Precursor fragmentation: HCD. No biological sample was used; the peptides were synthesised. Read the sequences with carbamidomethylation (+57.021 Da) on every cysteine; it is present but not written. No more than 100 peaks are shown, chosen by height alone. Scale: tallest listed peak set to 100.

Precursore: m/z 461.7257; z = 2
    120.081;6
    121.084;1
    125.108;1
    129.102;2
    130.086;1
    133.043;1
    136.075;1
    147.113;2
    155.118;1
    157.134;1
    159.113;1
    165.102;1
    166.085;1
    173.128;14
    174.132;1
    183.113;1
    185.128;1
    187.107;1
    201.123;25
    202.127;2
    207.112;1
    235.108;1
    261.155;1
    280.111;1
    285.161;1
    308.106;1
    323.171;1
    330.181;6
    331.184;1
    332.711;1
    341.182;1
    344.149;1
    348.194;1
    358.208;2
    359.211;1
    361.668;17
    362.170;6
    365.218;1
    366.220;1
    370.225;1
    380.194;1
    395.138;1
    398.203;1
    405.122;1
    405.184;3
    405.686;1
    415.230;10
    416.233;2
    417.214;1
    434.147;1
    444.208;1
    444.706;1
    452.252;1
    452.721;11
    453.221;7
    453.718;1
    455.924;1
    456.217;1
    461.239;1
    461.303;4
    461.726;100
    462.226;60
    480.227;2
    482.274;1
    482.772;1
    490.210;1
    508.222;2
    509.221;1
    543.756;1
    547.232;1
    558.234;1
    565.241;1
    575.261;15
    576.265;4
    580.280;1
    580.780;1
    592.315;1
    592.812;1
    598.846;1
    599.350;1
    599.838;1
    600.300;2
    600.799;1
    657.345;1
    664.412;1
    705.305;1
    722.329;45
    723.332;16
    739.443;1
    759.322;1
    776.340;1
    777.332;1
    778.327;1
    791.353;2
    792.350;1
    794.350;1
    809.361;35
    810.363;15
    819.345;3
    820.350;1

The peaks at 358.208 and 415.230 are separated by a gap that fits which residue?
The gap amounts to 57.022; the matching residue is glycine (G) at residue mass 57.021.

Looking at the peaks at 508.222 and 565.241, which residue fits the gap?
The interval measures 57.019 and matches glycine (G), residue mass 57.021.

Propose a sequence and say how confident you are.
LSFCGPNK
Confidence: 0.99

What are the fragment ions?
147.113 y1 +K, 261.155 y2 +N, 358.208 y3 +P, 415.230 y4 +G, 575.261 y5 +C, 722.329 y6 +F, 361.668 y6 2+, 809.361 y7 +S, 405.184 y7 2+, 201.123 b2 +LS, 348.194 b3 +F, 508.222 b4 +C, 565.241 b5 +G, 776.340 b7 +PN, 129.102 y1-H2O, 130.086 y1-NH3, 341.182 y3-NH3, 398.203 y4-NH3, 558.234 y5-NH3, 705.305 y6-NH3, 791.353 y7-H2O, 183.113 b2-H2O, 330.181 b3-H2O, 490.210 b4-H2O, 547.232 b5-H2O, 173.128 a2, 480.227 a4, 452.721 precursor-H2O 2+, 461.726 precursor 2+, 207.112 internal-SF-CO, 235.108 internal-SF, 280.111 internal-FC-CO, 308.106 internal-FC, 395.138 internal-SFC, 120.081 imm. F, 133.043 imm. C(cam), 121.084 imm. F iso1, 174.132 a2 iso1, 202.127 b2 iso1, 331.184 b3-H2O iso1, 359.211 y3 iso1, 362.170 y6 2+ iso1, 405.686 y7 2+ iso1, 416.233 y4 iso1, 453.221 precursor-H2O 2+ iso1, 453.718 precursor-H2O 2+ iso2, 462.226 precursor 2+ iso1, 509.221 b4 iso1, 576.265 y5 iso1, 723.332 y6 iso1, 792.350 y7-H2O iso1, 810.363 y7 iso1